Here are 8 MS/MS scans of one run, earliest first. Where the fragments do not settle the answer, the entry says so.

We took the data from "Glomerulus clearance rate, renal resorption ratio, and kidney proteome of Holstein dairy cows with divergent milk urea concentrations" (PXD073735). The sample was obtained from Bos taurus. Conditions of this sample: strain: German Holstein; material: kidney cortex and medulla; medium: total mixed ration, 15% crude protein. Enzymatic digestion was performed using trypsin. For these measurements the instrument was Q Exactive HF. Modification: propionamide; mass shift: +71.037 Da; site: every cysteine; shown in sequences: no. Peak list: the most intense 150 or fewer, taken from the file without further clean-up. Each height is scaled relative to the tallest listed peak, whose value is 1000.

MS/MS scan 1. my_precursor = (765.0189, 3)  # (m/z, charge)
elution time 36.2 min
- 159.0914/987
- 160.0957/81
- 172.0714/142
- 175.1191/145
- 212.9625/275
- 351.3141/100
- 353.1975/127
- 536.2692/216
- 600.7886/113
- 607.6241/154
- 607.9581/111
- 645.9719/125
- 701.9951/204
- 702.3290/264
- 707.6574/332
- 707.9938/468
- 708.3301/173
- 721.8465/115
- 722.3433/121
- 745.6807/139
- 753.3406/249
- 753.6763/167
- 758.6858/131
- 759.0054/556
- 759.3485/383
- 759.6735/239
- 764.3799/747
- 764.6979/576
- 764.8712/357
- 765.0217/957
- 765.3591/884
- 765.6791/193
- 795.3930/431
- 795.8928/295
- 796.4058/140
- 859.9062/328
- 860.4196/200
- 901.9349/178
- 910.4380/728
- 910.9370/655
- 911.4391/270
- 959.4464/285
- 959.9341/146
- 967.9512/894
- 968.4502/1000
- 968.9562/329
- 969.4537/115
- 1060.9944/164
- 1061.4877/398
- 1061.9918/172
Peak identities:
968.4502 → y15++ isotope
159.0914 → immonium W
967.9512 → y15++
910.4380 → y14++
910.9370 → y14++ isotope
759.0054 → prec-NH3+++
795.3930 → y12++
1061.4877 → y16++ isotope
968.9562 → y15++ 2nd isotope
859.9062 → y13++
795.8928 → y12++ isotope
959.4464 → y15-NH3++
911.4391 → y14++ 2nd isotope
536.2692 → y8++
1061.9918 → y16++ 2nd isotope
1060.9944 → y16++
175.1191 → y1
172.0714 → b2
745.6807 → y17+++
758.6858 → prec-H2O+++
969.4537 → y15++ 3rd isotope
600.7886 → y9++
160.0957 → immonium W isotope
Hits: {"GNWDTEFNKEHTEERPFR isolated at M+1": 0.99}
Mods: none
Elemental formula: C100H142N30O33
Monoisotopic mass: 2291.0356 Da
Bonds covered: 9 of 17

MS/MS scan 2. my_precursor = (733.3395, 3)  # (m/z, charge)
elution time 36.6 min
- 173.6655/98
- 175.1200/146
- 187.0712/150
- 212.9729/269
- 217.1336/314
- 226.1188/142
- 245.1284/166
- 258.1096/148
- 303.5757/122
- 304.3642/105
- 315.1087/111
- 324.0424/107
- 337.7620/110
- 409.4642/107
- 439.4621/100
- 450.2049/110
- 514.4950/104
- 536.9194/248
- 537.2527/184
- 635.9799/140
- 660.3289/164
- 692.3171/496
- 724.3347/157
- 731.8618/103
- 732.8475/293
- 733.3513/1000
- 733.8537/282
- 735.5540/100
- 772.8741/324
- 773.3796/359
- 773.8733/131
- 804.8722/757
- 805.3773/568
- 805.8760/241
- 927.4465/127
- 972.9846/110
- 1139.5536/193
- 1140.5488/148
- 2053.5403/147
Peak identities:
804.8722 → y16++
805.3773 → y16++ isotope
692.3171 → y13++
773.3796 → y16-CH4SO++ isotope
772.8741 → y16-CH4SO++
805.8760 → y16++ 2nd isotope
1139.5536 → y11
660.3289 → y6
187.0712 → b2
1140.5488 → y11 isotope
258.1096 → b3
175.1200 → y1
226.1188 → int. PGA
Hits: {"ADASPFPGAPM(+15.99)PSASHGPETTR isolated at M+1": 0.90}
Mods: oxidation on M11
Elemental formula: C93H141N27O33S
Monoisotopic mass: 2195.9906 Da
Bonds covered: 7 of 21

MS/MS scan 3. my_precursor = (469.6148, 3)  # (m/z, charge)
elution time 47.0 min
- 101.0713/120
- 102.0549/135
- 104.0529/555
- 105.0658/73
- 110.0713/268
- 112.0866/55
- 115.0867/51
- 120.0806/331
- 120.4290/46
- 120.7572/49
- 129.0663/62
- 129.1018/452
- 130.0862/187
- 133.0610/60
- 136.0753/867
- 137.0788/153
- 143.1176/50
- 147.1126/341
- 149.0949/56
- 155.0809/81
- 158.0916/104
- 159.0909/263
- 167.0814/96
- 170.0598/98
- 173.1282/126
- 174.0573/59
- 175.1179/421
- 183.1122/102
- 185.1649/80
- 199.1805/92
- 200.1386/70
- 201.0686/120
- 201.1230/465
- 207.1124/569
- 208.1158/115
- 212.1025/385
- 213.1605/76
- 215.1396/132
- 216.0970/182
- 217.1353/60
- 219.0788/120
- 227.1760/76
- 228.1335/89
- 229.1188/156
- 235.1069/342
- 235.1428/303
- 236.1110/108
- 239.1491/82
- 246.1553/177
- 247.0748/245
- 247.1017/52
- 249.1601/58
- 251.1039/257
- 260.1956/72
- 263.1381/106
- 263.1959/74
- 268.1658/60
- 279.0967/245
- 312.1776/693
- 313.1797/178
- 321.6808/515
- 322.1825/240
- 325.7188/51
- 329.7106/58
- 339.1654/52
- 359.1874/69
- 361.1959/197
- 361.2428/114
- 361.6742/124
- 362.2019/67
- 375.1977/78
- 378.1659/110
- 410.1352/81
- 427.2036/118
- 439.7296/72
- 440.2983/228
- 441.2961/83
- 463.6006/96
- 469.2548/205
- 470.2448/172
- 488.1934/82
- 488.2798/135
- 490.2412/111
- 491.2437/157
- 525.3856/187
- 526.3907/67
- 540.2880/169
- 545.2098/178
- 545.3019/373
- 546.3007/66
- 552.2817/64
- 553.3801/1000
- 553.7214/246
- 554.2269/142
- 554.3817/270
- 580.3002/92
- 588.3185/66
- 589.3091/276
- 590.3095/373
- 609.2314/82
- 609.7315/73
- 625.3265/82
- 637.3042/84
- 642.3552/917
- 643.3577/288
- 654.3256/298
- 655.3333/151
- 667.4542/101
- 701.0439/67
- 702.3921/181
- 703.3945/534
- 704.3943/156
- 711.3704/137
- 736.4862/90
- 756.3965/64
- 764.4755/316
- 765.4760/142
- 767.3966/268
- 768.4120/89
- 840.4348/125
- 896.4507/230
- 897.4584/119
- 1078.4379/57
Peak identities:
553.3801 → b5
642.3552 → y6
321.6808 → y6++
175.1179 → y1
545.3019 → y5
120.0806 → b2-NH3++
764.4755 → b7
643.3577 → y6 isotope
554.3817 → b5 isotope
322.1825 → y6++ isotope
440.2983 → b4
525.3856 → a5
246.1553 → y2
765.4760 → b7 isotope
488.2798 → y4
102.0549 → immonium E
158.0916 → y1-NH3
463.6006 → prec-NH3+++
625.3265 → y6-NH3
239.1491 → b2-NH3
375.1977 → y3
526.3907 → a5 isotope
546.3007 → y5 isotope
756.3965 → y7
268.1658 → int. PGL
112.0866 → immonium R-NH3
325.7188 → b6++
Hits: {"VRLALPNPGLEAR isolated at M+1": 0.99}
Mods: none
Elemental formula: C62H108N20O17
Monoisotopic mass: 1404.8201 Da
Bonds covered: 9 of 12

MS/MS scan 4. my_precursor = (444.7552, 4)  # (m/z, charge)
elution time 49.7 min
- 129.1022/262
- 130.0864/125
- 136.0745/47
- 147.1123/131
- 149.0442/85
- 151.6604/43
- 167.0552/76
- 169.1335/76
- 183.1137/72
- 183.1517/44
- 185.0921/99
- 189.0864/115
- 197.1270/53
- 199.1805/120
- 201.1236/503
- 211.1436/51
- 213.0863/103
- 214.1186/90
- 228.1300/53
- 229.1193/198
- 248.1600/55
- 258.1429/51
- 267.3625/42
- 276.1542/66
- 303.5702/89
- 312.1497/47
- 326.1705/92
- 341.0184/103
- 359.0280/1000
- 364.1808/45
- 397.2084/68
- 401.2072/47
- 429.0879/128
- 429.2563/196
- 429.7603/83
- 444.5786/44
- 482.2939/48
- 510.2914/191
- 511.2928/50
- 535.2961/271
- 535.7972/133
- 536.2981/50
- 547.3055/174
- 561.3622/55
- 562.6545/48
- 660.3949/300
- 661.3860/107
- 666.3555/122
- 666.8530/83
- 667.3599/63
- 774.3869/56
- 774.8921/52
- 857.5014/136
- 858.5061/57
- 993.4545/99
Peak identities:
535.2961 → y9++
129.1022 → y1-H2O
429.2563 → y7++
510.2914 → b5
857.5014 → y7
535.7972 → y9++ isotope
147.1123 → y1
130.0864 → y1-NH3
661.3860 → y5
326.1705 → int. PLD
429.7603 → y7++ isotope
397.2084 → b4
276.1542 → y2
858.5061 → y7 isotope
258.1429 → y2-H2O
511.2928 → b5 isotope
536.2981 → y9++ 2nd isotope
482.2939 → a5
Hits: {"APLDIPVPDPVKEKEK isolated at M+1": 0.90}
Mods: none
Elemental formula: C81H135N19O25
Monoisotopic mass: 1773.9877 Da
Bonds covered: 7 of 15

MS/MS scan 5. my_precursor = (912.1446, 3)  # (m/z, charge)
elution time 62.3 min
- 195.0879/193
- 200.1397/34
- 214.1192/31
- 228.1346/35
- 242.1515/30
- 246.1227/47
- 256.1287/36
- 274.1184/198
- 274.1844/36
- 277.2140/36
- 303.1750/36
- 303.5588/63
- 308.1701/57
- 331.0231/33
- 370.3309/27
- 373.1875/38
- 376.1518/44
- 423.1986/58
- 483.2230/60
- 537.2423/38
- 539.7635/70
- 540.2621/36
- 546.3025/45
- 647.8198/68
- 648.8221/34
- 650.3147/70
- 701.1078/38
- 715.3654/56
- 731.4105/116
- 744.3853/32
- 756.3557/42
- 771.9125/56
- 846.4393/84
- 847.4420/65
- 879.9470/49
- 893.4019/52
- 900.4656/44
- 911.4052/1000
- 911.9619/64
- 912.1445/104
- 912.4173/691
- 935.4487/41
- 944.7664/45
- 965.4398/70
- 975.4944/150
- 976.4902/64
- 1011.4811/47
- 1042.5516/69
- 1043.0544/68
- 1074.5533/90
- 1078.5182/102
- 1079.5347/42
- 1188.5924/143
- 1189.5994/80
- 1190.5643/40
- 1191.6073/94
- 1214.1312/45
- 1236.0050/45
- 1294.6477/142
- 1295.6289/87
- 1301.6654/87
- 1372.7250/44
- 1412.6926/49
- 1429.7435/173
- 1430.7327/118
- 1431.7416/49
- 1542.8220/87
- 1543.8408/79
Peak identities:
195.0879 → b2
1429.7435 → y14
975.4944 → y9
1188.5924 → y11
731.4105 → y7
1078.5182 → b10
1191.6073 → b11
1074.5533 → y10
1542.8220 → y15
1301.6654 → y12
846.4393 → y8
1189.5994 → y11 isotope
965.4398 → b9
539.7635 → b10++
650.3147 → b6
1042.5516 → y20++
1043.0544 → y20++ isotope
847.4420 → y8 isotope
976.4902 → y9 isotope
483.2230 → b9++
423.1986 → b4
308.1701 → b3
715.3654 → y14++
771.9125 → y15++
1412.6926 → y14-NH3
546.3025 → y5
1372.7250 → y13
537.2423 → b5
274.1844 → y2
540.2621 → b10++ isotope
228.1346 → int. NI
200.1397 → int. KA
214.1192 → int. NV
Hits: {"GHLDNISNNLLIGAINVEN(+0.98)GKANSVR isolated at M+1": 0.90}
Mods: deamidation on N19
Elemental formula: C115H193N37O40
Monoisotopic mass: 2732.4206 Da
Bonds covered: 18 of 25

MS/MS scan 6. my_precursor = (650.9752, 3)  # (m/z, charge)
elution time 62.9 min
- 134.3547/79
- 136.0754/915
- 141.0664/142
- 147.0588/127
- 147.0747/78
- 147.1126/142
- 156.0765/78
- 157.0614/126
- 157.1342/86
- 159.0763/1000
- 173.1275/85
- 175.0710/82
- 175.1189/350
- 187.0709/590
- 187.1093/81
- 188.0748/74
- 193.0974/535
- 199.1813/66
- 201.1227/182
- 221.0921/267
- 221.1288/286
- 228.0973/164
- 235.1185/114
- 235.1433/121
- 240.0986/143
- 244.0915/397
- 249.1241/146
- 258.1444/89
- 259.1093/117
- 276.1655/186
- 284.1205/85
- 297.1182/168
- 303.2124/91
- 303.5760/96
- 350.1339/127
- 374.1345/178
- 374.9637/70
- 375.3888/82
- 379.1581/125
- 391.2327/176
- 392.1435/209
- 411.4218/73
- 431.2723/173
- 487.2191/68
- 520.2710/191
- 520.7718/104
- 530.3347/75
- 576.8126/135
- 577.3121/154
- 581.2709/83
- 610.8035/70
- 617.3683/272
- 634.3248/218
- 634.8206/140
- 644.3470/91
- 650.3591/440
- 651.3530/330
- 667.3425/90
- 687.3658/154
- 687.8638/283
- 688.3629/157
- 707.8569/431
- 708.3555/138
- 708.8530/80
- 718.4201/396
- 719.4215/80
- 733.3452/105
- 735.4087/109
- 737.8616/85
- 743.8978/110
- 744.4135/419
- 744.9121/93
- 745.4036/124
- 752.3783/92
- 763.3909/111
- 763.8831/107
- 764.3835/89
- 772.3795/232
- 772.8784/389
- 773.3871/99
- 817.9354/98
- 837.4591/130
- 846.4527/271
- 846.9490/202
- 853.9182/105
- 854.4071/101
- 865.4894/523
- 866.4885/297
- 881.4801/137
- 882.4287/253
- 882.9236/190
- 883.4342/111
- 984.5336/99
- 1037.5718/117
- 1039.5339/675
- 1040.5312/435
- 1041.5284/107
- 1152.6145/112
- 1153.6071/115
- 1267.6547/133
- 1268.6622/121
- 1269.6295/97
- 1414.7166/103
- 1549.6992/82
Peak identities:
159.0763 → a2
136.0754 → immonium Y
1039.5339 → y8
187.0709 → b2
193.0974 → int. GY-CO
865.4894 → y7
1040.5312 → y8 isotope
707.8569 → y11++
244.0915 → b3
718.4201 → y6
772.8784 → y12++ isotope
175.1189 → y1
866.4885 → y7 isotope
221.1288 → int. FT-CO
617.3683 → y5
221.0921 → int. GY
882.4287 → y14++
772.3795 → y12++
634.3248 → y10++
392.1435 → int. EFD
520.2710 → y8++
882.9236 → y14++ isotope
374.1345 → int. EFD-H2O
431.2723 → y3
577.3121 → y9++ isotope
249.1241 → int. FT
634.8206 → y10++ isotope
708.3555 → y11++ isotope
576.8126 → y9++
1267.6547 → y10
350.1339 → int. GYE
1268.6622 → y10 isotope
1152.6145 → y9
1041.5284 → y8 2nd isotope
853.9182 → y13++
520.7718 → y8++ isotope
1414.7166 → y11
773.3871 → y12++ 2nd isotope
303.2124 → y2
187.1093 → int. SV
719.4215 → y6 isotope
708.8530 → y11++ 2nd isotope
530.3347 → y4
188.0748 → b2 isotope
Hits: {"DAGYEFDICFTSVQKR isolated at M+1": 0.99}
Mods: only the fixed ones
Elemental formula: C86H128N22O28S
Monoisotopic mass: 1948.8989 Da
Bonds covered: 14 of 15

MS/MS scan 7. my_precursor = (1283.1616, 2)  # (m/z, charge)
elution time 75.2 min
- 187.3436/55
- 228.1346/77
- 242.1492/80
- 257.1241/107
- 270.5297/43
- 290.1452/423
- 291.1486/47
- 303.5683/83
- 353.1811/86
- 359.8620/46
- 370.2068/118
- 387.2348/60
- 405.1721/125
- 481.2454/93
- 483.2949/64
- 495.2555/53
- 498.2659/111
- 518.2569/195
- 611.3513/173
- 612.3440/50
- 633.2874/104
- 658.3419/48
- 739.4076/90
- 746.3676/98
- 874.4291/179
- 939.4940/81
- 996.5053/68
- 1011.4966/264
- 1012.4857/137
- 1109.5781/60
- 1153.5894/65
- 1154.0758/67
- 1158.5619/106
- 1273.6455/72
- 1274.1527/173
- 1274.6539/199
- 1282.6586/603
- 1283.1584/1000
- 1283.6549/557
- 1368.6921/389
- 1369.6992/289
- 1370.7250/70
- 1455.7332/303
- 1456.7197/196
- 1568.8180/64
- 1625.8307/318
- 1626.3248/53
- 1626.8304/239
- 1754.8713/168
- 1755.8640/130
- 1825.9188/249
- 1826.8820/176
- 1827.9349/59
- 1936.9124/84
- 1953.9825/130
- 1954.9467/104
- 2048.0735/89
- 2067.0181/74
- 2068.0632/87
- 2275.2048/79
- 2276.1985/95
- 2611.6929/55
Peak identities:
1283.1584 → prec++ isotope
1282.6586 → prec++
1283.6549 → prec++ 2nd isotope
290.1452 → y2
1368.6921 → y11
1625.8307 → y14
1455.7332 → y12
1369.6992 → y11 isotope
1011.4966 → y8
1825.9188 → y16
1626.8304 → y14 isotope
1274.6539 → prec-NH3++ isotope
518.2569 → y4
874.4291 → y7
611.3513 → b6
1274.1527 → prec-NH3++
1754.8713 → y15
1755.8640 → y15 isotope
1953.9825 → y17
405.1721 → y3
370.2068 → b4
498.2659 → b5
257.1241 → int. QQ
1158.5619 → y9
633.2874 → y5
746.3676 → y6
2276.1985 → b21 isotope
481.2454 → b5-NH3
739.4076 → b7
353.1811 → b4-NH3
1936.9124 → y17-NH3
939.4940 → b9
242.1492 → b3
2275.2048 → b21
228.1346 → int. VQ
2067.0181 → y18
1273.6455 → prec-H2O++
996.5053 → b10
1153.5894 → y20-NH3++
1568.8180 → y13
1109.5781 → b11
291.1486 → y2 isotope
Hits: {"AAVQQLQAEGLSPLFHQLDIDDR isolated at M+1": 0.99}
Mods: none
Elemental formula: C112H178N32O37
Monoisotopic mass: 2563.3031 Da
Bonds covered: 18 of 22

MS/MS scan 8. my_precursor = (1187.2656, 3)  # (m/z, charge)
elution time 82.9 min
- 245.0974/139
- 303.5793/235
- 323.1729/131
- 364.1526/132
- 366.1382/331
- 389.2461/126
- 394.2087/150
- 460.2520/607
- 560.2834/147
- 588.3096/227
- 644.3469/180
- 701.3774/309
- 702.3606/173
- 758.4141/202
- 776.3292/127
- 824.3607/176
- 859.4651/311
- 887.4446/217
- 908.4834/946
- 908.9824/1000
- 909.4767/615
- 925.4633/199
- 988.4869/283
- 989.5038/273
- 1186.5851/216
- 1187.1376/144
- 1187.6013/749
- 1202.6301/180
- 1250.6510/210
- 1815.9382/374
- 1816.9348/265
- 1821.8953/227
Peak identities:
908.9824 → y17++ isotope
908.4834 → y17++
909.4767 → y17++ 2nd isotope
460.2520 → y4
859.4651 → y8
588.3096 → y5
1821.8953 → b16-H2O
758.4141 → y7
394.2087 → int. PPQA
364.1526 → b3
323.1729 → int. PPQ
Hits: {"YEALETPGFLYMDVLPPQATTFTLTGLQPSTR isolated at M+2": 0.60}